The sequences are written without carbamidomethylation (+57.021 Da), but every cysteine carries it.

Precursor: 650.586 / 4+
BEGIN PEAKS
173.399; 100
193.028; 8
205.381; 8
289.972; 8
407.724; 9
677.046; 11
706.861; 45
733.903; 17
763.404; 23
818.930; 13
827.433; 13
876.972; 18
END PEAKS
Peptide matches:
#1 GSSLSTSQVVQIGAATASALAYSHHR | tentative, 60%
#2 other | tentative, 40%
Ion assignments:
706.861  y14++
763.404  y15++
827.433  y16++
876.972  y17++

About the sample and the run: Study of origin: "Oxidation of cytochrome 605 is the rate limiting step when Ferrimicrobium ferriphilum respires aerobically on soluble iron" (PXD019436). The sample was sourced from Ferrimicrobium acidiphilum DSM 19497. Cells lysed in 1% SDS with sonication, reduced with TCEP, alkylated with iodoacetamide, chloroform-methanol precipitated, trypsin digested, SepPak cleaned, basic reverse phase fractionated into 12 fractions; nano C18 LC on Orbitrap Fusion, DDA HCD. Conditions of this sample: run type: fraction series; strain: DSM 19497; material: cells; fraction: basic reverse phase fraction 04. Digestion of the proteins employed trypsin. MS2 spectra: HCD, acquired on Orbitrap Fusion.